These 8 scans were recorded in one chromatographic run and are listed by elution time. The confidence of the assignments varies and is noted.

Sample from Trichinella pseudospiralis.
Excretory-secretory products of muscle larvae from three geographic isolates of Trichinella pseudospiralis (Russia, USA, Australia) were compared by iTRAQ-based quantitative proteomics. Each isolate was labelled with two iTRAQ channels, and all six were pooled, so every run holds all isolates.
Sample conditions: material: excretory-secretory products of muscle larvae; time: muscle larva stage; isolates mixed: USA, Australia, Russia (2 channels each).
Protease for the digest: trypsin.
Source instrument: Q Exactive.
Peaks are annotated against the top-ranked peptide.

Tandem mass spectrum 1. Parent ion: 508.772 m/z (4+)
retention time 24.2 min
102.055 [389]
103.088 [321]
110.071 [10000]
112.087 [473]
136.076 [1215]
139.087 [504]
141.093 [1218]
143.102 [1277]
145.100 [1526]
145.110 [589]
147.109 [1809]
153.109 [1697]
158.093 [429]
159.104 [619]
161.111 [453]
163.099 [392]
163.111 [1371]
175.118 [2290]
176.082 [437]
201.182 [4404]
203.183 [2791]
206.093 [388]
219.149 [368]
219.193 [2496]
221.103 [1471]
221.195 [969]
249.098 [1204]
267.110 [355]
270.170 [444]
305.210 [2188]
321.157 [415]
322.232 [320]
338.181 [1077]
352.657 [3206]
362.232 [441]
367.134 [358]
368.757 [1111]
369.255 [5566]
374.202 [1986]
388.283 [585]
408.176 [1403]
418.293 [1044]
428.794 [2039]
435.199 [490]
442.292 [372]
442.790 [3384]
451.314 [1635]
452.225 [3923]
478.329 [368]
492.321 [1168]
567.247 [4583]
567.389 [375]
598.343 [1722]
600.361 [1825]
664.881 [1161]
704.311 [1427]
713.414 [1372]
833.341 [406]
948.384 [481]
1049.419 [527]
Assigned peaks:
ion	m/z
y1 +R	175.118
y2 +Y	338.181
y3 +N	452.225
y4 +N[+0.9840]	567.247
y5 +H	704.311
y5++	352.657
y6 +E	833.341
y7 +D	948.384
y8 +T	1049.419
b1++ +[+304.2054]-K[+304.2054]	369.255
b2++ +F	442.790
b3++ +V	492.321
b5++ +TD	600.361
b6++ +E	664.881
y1-NH3	158.093
y2-NH3	321.157
y3-NH3	435.199
y6-H2O++	408.176
internal HN[+0.9840]N	367.134
immonium E	102.055
immonium H	110.071
immonium R-NH3	112.087
immonium Y	136.076
intact tag	305.210
What it could be:
- [+304.2054]-K[+304.2054]FVTDEHN[+0.9840]NYR 99%

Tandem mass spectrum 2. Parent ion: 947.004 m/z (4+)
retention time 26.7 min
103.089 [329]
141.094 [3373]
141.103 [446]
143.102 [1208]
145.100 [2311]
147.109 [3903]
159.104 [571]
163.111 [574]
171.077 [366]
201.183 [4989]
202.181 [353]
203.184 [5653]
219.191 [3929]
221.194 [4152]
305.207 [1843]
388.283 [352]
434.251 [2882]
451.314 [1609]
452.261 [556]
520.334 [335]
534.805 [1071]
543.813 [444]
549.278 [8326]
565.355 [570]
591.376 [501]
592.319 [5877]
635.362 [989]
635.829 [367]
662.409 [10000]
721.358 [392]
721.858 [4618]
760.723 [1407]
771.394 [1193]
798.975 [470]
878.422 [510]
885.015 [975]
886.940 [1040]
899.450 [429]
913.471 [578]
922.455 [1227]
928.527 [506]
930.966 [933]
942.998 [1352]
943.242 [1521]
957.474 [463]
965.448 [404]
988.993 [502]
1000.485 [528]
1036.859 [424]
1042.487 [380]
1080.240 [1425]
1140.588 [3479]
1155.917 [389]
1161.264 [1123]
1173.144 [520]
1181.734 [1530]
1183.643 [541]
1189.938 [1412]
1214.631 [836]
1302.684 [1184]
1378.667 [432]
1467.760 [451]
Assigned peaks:
ion	m/z
y1 +K[+304.2054]	451.314
y2 +N	565.355
y3 +P	662.409
y5 +SK[+304.2054]	1181.734
y5++	591.376
y10++	798.975
y12++ +TA	885.015
y13++ +S	928.527
b1 +[+304.2054]-E	434.251
b2 +N[+0.9840]	549.278
b4++ +SK[+304.2054]	534.805
b8++	721.358
b15-NH3++	1000.485
internal N[+0.9840]SK[+304.2054]	635.362
What it could be:
- [+304.2054]-EN[+0.9840]SK[+304.2054]NSGDVSGSASSTAGSSAISK[+304.2054]PNK[+304.2054] 90%

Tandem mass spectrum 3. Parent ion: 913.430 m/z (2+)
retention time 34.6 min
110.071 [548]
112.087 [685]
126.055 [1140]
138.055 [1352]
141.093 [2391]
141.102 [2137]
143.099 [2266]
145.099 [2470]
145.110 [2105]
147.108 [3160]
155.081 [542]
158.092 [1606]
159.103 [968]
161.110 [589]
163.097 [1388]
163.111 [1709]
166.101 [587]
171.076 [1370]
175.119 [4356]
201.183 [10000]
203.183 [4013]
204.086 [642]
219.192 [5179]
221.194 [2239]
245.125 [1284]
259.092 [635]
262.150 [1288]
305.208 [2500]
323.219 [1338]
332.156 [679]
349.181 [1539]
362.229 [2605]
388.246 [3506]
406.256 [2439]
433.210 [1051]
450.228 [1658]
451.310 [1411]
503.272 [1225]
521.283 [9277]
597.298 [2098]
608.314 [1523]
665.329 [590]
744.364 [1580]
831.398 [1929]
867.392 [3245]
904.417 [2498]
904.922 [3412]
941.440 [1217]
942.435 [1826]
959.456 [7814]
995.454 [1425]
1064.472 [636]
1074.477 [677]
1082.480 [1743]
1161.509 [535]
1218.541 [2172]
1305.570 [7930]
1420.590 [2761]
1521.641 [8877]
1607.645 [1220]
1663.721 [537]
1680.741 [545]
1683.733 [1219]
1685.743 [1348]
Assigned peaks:
ion	m/z
y1 +R	175.119
y2 +S	262.150
y3 +S	349.181
y4 +T	450.228
y5 +F	597.298
y6 +F	744.364
y7 +S	831.398
y8 +Q	959.456
y9 +D	1074.477
y10 +S	1161.509
y11 +G	1218.541
y12 +S	1305.570
y13 +D	1420.590
b1 +[+304.2054]-T	406.256
b2 +D	521.283
b3 +S	608.314
b4 +G	665.329
b6 +SD	867.392
b7 +Q	995.454
b8 +S	1082.480
y1-NH3	158.092
y2-NH3	245.125
y3-NH3	332.156
y4-NH3	433.210
y8-H2O	941.440
y8-NH3	942.435
b2-H2O	503.272
b8-H2O	1064.472
p-H2O++	904.417
p-NH3++	904.922
immonium R-NH3	112.087
What it could be:
- [+304.2054]-TDSGSDQSFFTSSR 99%

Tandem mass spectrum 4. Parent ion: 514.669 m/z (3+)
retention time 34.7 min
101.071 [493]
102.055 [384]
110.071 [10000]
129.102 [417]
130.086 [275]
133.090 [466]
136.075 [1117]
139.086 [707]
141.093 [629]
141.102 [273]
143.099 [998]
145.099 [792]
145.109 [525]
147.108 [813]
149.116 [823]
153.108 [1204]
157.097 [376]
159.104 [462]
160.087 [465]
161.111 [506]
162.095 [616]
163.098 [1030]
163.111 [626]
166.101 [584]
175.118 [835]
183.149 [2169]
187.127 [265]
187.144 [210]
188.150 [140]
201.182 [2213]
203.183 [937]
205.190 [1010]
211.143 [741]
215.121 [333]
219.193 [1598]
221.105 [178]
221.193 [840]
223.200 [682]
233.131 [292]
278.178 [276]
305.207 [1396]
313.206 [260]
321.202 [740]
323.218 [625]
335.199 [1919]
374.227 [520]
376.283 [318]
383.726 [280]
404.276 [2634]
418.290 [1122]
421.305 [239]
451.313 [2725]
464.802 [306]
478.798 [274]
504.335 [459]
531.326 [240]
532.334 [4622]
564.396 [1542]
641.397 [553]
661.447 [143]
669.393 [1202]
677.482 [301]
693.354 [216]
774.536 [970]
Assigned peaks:
ion	m/z
y1 +K[+304.2054]	451.313
y2 +I	564.396
y3 +P	661.447
y4 +L	774.536
b1 +[+304.2054]-L	418.290
b2++ +H	278.178
b3 +N	669.393
b3++	335.199
b4++ +P	383.726
a3	641.397
immonium H	110.071
intact tag	305.207
What it could be:
- [+304.2054]-LHNPLPIK[+304.2054] as its M+2 isotope 99%

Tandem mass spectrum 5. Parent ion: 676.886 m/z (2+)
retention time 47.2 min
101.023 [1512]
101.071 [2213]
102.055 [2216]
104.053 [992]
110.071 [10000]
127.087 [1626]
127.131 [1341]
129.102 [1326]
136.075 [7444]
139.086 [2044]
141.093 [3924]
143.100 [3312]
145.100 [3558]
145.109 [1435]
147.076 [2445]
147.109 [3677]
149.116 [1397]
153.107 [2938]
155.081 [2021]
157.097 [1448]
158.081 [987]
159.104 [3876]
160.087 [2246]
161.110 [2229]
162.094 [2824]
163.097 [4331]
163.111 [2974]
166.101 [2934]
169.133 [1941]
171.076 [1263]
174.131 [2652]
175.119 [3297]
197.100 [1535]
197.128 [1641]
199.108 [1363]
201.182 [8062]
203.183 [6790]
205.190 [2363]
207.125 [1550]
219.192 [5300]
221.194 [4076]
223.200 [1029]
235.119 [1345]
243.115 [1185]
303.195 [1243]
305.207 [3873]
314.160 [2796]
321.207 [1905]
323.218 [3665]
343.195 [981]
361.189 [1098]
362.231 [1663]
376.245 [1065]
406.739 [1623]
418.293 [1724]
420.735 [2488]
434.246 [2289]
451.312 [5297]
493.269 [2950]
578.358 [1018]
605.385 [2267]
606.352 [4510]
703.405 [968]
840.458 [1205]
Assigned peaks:
ion	m/z
y1 +Q	147.076
y3 +PV	343.195
b1 +[+304.2054]-G	362.231
b2 +M	493.269
b3 +L	606.352
b4 +P	703.405
b5 +H	840.458
b5++	420.735
a3	578.358
immonium Q	101.071
immonium M	104.053
immonium H	110.071
intact tag	305.207
What it could be:
- [+304.2054]-GMLPHLGPVQ 65%

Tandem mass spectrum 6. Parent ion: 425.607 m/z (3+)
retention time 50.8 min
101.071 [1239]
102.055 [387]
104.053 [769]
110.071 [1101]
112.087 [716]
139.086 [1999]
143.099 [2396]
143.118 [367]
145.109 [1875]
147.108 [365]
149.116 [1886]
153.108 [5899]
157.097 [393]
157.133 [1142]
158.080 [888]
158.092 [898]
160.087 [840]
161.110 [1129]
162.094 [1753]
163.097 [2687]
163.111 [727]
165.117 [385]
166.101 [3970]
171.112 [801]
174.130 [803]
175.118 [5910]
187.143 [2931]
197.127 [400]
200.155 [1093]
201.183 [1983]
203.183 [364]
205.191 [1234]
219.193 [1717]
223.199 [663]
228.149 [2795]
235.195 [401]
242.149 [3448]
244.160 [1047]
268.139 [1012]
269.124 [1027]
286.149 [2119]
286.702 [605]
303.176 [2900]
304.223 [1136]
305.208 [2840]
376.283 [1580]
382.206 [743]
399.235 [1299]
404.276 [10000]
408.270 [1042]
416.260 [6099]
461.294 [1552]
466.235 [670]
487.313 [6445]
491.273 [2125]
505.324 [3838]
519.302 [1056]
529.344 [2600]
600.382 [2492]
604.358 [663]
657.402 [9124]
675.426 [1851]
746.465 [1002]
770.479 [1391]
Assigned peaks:
ion	m/z
y1 +R	175.118
y2 +Q	303.176
y3 +L	416.260
y4 +I	529.344
y5 +A	600.382
y6 +G	657.402
y7 +L	770.479
b1 +[+304.2054]-V	404.276
b2 +T	505.324
b4 +LG	675.426
b5 +A	746.465
y1-NH3	158.092
y2-NH3	286.149
y3-NH3	399.235
b2-H2O	487.313
a1	376.283
internal LG-CO	143.118
internal LG	171.112
internal LQ	242.149
immonium Q	101.071
immonium R-NH3	112.087
What it could be:
- [+304.2054]-VTLGAILQR 75%

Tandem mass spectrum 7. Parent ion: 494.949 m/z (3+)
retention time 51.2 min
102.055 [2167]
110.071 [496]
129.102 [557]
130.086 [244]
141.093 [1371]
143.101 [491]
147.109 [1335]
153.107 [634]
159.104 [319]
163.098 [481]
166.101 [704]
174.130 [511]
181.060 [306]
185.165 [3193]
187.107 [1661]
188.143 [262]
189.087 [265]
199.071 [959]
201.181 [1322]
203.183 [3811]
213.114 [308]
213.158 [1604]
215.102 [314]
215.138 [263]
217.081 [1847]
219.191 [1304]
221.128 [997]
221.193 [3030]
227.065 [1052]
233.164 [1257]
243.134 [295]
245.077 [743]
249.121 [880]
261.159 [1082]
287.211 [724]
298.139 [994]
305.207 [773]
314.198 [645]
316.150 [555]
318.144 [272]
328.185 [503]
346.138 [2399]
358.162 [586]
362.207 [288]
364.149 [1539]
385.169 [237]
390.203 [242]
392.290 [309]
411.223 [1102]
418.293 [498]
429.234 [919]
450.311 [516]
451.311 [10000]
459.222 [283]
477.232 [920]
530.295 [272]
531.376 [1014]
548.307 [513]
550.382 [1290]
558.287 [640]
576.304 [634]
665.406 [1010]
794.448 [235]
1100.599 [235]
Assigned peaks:
ion	m/z
y1 +K[+304.2054]	451.311
y2 +V	550.382
y3 +D	665.406
y4 +E	794.448
b2 +LV	213.158
b3 +D	328.185
b4 +T	429.234
b5 +F	576.304
b4-H2O	411.223
b5-H2O	558.287
a2	185.165
a5	548.307
internal VDT-H2O	298.139
internal VDT	316.150
internal DTF-H2O	346.138
internal TFL	362.207
internal DTF	364.149
internal FLE	390.203
internal DTFL	477.232
immonium E	102.055
What it could be:
- LVDTFLEDVK[+304.2054] 99%

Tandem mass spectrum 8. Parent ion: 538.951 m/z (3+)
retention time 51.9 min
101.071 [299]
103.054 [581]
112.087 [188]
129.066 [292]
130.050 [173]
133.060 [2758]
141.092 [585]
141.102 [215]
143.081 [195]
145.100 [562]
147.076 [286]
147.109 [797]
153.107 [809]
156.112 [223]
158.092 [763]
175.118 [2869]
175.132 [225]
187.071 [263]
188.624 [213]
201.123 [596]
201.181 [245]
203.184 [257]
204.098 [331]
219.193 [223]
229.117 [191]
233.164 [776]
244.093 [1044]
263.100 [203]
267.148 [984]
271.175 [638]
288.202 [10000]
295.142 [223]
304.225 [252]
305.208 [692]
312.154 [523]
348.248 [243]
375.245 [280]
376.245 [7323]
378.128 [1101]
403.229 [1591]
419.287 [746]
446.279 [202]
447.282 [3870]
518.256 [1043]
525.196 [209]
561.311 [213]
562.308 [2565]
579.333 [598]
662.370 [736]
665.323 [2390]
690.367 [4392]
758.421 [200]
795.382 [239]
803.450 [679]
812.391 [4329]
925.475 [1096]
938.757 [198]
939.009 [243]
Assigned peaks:
ion	m/z
y1 +R	175.118
y2 +L	288.202
y3 +D	403.229
y4 +D	518.256
y5 +F	665.323
y6 +F	812.391
y7 +I	925.475
b1 +[+304.2054]-A	376.245
b2 +A	447.282
b3 +N[+0.9840]	562.308
b4 +Q	690.367
b5 +I	803.450
y1-NH3	158.092
y2-NH3	271.175
a2	419.287
internal AN[+0.9840]	187.071
internal DL-CO	201.123
internal DL	229.117
internal N[+0.9840]Q	244.093
internal FD	263.100
internal FF-CO	267.148
internal FF	295.142
internal FDD	378.128
internal FFDD	525.196
immonium Q	101.071
immonium R-NH3	112.087
What it could be:
- [+304.2054]-AAN[+0.9840]QIFFDDLR 99%